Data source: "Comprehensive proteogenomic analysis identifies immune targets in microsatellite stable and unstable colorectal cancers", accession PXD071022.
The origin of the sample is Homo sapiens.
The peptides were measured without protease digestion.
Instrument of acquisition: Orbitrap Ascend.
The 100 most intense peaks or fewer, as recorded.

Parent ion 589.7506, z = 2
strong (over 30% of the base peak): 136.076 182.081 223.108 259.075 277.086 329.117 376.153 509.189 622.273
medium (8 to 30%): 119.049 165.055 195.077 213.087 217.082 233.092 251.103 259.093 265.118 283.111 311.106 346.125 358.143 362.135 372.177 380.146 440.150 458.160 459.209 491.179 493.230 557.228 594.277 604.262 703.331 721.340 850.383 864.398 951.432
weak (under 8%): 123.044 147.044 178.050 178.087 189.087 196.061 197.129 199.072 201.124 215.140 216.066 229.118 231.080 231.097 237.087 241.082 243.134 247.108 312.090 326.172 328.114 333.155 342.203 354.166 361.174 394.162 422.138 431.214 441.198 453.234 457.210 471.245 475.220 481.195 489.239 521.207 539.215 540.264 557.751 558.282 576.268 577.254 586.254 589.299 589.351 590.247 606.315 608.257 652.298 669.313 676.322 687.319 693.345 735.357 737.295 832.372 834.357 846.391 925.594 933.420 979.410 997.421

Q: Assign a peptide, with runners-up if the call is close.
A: YSEEIVEM[+15.9949]Y [99%]

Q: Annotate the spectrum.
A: 136.076 -> immonium Y, 182.081 -> y1+, 189.087 -> internal SE-CO, 199.072 -> internal SE-H2O, 201.124 -> internal VE-CO, 215.140 -> internal EI-CO, 217.082 -> internal SE, 223.108 -> a2+, 229.118 -> internal VE, 231.097 -> internal EE-CO, 233.092 -> b2-H2O+, 241.082 -> internal EE-H2O, 243.134 -> internal EI, 251.103 -> b2+, 259.075 -> internal EM[+15.9949]-H2O, 259.093 -> internal EE, 265.118 -> y2-CH4SO+, 277.086 -> internal EM[+15.9949], 311.106 -> y2-H2O+, 328.114 -> internal SEE-H2O, 329.117 -> y2+, 342.203 -> internal EIV, 346.125 -> internal SEE, 354.166 -> internal EEI-H2O, 358.143 -> internal VEM[+15.9949]-H2O, 362.135 -> b3-H2O+, 372.177 -> internal EEI, 376.153 -> internal VEM[+15.9949], 380.146 -> b3+, 394.162 -> y3-CH4SO+, 440.150 -> y3-H2O+, 458.160 -> y3+, 459.209 -> internal SEEI, 471.245 -> internal EEIV, 481.195 -> a4+, 489.239 -> internal IVEM[+15.9949], 491.179 -> b4-H2O+, 493.230 -> y4-CH4SO+, 509.189 -> b4+, 539.215 -> y4-H2O+, 557.228 -> y4+, 557.751 -> p-CH4SO++, 594.277 -> a5+, 604.262 -> b5-H2O+, 606.315 -> y5-CH4SO+, 622.273 -> b5+, 652.298 -> y5-H2O+, 693.345 -> a6+, 703.331 -> b6-H2O+, 721.340 -> b6+, 735.357 -> y6-CH4SO+, 832.372 -> b7-H2O+, 850.383 -> b7+, 864.398 -> y7-CH4SO+, 933.420 -> b8-CH4SO+, 951.432 -> y8-CH4SO+, 979.410 -> b8-H2O+, 997.421 -> b8+